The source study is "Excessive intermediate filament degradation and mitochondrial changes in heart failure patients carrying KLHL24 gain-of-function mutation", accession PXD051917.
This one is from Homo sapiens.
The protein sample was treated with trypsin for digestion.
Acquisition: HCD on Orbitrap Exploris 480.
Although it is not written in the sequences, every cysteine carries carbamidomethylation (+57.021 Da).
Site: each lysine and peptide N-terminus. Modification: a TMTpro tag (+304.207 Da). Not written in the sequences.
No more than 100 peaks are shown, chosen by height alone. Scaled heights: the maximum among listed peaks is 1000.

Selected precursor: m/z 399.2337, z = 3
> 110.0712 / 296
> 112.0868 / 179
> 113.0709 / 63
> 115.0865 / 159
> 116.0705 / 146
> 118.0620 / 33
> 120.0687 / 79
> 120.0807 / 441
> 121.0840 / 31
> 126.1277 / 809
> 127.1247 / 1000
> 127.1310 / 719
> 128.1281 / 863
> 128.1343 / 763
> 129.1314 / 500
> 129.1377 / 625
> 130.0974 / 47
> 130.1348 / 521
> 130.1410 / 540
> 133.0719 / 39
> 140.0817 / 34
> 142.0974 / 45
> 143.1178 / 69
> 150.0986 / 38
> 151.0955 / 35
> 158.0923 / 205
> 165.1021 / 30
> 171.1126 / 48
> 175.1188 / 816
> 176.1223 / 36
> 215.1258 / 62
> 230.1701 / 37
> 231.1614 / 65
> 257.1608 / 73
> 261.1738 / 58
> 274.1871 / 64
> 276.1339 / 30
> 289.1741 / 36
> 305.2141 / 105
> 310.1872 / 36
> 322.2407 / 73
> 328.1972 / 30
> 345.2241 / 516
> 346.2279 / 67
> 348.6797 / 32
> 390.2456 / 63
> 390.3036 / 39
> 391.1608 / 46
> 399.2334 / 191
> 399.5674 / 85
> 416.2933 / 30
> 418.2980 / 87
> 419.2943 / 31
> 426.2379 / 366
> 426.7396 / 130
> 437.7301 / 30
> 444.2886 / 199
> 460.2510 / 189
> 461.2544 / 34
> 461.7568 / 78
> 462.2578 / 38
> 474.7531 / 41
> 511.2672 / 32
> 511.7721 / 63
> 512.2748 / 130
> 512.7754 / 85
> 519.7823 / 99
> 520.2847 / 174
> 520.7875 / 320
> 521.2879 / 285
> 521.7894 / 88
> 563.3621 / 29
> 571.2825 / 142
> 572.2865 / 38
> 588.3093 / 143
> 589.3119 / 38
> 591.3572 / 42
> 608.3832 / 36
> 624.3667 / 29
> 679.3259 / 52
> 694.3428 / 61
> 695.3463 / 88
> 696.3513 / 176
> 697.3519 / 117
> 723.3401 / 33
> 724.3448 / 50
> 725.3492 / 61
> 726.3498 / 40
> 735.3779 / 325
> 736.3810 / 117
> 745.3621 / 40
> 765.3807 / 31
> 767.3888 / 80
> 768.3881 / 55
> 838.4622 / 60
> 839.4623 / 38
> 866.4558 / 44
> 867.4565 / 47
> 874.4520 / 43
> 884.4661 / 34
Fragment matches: y1+ = 175.1188 | y2+ = 274.1871 | y3+ = 345.2241 | y4+ = 460.2510 | y5+ = 588.3093 | y6+ = 735.3779 | b1++ = 231.1614 | b2+ = 608.3832 | b4++ = 426.2379 | b5++ = 461.7568 | y1-NH3+ = 158.0923 | y2-NH3+ = 257.1608 | y3-NH3+ = 328.1972 | y5-NH3+ = 571.2825 | b2-NH3+ = 591.3572 | precursor+++ = 399.2334 | int(AV-CO) = 143.1178 | int(AV) = 171.1126 | int(FQ) = 276.1339 | int(FQD) = 391.1608 | imm R-NH3 = 112.0868 | imm F = 120.0807 | intact tag = 305.2141 | reporter ion = 126.1277 | reporter ion = 127.1247 | reporter ion = 127.1310 | reporter ion = 128.1281 | reporter ion = 128.1343 | reporter ion = 129.1314 | reporter ion = 129.1377 | reporter ion = 130.1348 | reporter ion = 130.1410 | imm F isotope = 121.0840 | y1+ isotope = 176.1223 | y3+ isotope = 346.2279 | precursor+++ isotope = 399.5674 | b4++ isotope = 426.7396 | y4+ isotope = 461.2544 | b5++ isotope = 462.2578 | y5-NH3+ isotope = 572.2865 | y5+ isotope = 589.3119 | y6+ isotope = 736.3810
Top hit: RFQDAVR (confidence 99%)
Elemental formula: C46[13C]7H87N15[15N]2O14 | Share of listed intensity explained: 72% | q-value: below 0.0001 | Source protein: ATP-dependent 6-phosphofructokinase, platelet type (PFKP, Q01813) | Protein positions: 375-381 | Organism: Homo sapiens | Neutral mass: 1194.679 Da